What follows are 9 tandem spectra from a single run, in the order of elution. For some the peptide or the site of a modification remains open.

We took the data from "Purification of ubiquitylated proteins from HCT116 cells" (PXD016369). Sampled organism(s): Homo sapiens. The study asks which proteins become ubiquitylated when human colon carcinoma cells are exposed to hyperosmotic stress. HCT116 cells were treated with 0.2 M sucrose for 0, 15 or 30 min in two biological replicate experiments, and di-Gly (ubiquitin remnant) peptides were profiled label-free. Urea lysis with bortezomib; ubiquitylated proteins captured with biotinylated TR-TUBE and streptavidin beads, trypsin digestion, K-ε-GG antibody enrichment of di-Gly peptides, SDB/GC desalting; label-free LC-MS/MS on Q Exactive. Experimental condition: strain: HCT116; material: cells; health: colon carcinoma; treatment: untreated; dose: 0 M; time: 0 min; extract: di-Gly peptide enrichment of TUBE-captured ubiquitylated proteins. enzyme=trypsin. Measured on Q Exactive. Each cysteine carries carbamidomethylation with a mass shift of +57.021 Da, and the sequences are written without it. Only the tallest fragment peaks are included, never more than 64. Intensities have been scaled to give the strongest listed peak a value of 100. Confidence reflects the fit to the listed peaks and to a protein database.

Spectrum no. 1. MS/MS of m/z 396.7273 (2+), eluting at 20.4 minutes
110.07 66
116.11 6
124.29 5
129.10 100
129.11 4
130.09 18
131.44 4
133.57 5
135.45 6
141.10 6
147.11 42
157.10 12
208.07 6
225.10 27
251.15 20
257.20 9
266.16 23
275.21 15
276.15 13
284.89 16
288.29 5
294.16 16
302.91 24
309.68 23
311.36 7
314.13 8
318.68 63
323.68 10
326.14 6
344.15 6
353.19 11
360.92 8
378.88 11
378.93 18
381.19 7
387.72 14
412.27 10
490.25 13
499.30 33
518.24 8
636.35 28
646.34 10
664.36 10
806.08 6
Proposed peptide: GVHSHKK
Estimated confidence: 65%
Not ruled out: none in contention
Observed mass: 791.440 Da
Fragment assignments: 110.07 (immonium H), 129.10 (a2), 130.09 (y1-NH3), 147.11 (y1), 157.10 (b2), 225.10 (int(HS)), 257.20 (y2-H2O), 266.16 (a3), 275.21 (y2), 276.15 (b3-H2O), 294.16 (b3), 309.68 (y5-H2O^2), 318.68 (y5^2), 323.68 (b6^2), 353.19 (a4), 381.19 (b4), 387.72 (p-H2O^2), 412.27 (y3), 490.25 (a5), 499.30 (y4), 518.24 (b5), 636.35 (y5), 646.34 (b6)

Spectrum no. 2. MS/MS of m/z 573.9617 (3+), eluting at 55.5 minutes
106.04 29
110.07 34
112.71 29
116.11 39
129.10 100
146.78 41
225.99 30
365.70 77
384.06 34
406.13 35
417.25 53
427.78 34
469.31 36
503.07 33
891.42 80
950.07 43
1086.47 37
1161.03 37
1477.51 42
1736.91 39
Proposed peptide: KGVAINM[Oxidation]VTEEDK[GG]R
Estimated confidence: 90%
Not ruled out: none in contention
Calculated mass: 1718.8621 Da
Precursor error: +0.7 ppm
From protein: Eukaryotic initiation factor 4A-I (EIF4A1, P60842)
Protein positions: 369-382
Observed mass: 1718.863 Da
Fragment assignments: 365.70 (b7^2), 417.25 (y2), 469.31 (b5), 891.42 (y6)

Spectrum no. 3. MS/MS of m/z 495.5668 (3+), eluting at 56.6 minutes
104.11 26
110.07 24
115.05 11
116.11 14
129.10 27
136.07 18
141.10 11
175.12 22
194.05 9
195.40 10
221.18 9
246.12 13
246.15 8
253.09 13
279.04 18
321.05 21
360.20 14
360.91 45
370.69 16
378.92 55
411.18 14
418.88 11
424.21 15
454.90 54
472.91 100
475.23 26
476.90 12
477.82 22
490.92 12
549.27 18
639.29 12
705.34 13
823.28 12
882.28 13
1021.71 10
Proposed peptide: SWHDIEK[GG]DNAR
Estimated confidence: 90%
Not ruled out: none in contention
Calculated mass: 1483.6804 Da
Precursor error: -1.2 ppm
From protein: Protein transport protein Sec23B (SEC23B, Q15437)
Protein positions: 314-324
Observed mass: 1483.679 Da
Fragment assignments: 110.07 (immonium H), 175.12 (y1), 246.12 (a2), 246.15 (y2), 360.20 (y3), 411.18 (b3), 475.23 (y4), 639.29 (b5)

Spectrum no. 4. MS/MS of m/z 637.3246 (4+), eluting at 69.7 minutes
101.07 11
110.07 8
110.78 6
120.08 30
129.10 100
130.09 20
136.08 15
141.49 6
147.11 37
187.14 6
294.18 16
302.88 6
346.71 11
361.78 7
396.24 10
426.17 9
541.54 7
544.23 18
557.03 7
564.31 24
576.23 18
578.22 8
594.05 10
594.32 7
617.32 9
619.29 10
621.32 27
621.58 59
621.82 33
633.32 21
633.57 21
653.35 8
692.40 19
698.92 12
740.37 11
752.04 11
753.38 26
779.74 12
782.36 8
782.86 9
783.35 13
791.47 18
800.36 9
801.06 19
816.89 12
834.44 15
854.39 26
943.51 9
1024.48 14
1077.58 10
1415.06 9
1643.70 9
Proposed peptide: no peptide assigned
Observed mass: 2545.269 Da

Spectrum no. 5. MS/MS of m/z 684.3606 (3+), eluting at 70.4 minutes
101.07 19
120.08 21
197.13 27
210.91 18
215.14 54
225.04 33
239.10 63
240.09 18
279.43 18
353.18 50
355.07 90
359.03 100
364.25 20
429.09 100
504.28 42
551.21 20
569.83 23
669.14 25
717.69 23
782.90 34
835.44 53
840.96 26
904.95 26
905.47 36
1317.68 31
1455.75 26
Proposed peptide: unidentified
Observed mass: 2050.060 Da

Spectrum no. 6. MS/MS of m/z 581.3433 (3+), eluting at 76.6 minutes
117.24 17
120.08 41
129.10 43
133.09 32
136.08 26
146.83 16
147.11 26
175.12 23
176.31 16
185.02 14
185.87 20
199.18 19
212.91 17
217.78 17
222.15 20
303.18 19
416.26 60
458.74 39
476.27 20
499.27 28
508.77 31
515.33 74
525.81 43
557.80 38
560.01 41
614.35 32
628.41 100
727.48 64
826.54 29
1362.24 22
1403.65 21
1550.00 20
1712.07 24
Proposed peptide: IEDGVLQFLVLLVAGR
Estimated confidence: 85%
Not ruled out: none in contention
Calculated mass: 1741.0138 Da
Precursor error: -3.3 ppm
From protein: Collagen alpha-3(VI) chain (COL6A3, P12111)
Protein positions: 936-951
Observed mass: 1741.008 Da
Fragment assignments: 120.08 (immonium F), 175.12 (y1), 303.18 (y3), 515.33 (y5), 628.41 (y6), 727.48 (y7)

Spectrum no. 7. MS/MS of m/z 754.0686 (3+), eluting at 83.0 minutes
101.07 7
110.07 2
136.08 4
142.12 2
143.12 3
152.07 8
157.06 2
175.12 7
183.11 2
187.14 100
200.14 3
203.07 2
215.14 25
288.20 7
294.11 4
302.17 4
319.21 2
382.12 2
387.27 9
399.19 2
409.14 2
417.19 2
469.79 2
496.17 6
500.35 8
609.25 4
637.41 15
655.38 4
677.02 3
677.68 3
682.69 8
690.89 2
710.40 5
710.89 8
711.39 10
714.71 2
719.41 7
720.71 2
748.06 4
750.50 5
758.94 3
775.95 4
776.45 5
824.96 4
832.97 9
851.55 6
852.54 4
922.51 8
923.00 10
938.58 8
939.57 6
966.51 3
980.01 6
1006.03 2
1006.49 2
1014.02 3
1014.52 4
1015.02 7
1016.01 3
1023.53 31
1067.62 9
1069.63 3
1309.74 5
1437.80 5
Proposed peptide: not identified
Observed mass: 2259.184 Da

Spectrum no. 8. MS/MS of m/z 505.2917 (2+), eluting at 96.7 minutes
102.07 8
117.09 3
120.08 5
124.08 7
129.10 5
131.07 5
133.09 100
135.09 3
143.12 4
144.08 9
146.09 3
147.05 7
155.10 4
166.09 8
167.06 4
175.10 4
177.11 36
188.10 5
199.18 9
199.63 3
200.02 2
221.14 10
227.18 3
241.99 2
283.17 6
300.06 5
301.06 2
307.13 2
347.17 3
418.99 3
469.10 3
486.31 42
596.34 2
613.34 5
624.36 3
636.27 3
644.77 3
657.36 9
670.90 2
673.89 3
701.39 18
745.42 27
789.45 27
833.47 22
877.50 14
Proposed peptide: unidentified
Observed mass: 1008.569 Da

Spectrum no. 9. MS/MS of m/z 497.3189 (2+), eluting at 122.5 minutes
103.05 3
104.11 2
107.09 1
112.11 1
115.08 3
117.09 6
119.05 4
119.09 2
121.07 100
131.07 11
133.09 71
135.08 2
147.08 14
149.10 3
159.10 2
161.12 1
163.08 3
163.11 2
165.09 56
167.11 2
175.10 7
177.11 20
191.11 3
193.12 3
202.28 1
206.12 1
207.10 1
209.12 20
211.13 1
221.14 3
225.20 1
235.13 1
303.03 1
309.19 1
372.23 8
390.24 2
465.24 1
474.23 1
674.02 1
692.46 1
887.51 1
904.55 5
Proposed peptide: not identified
Observed mass: 992.623 Da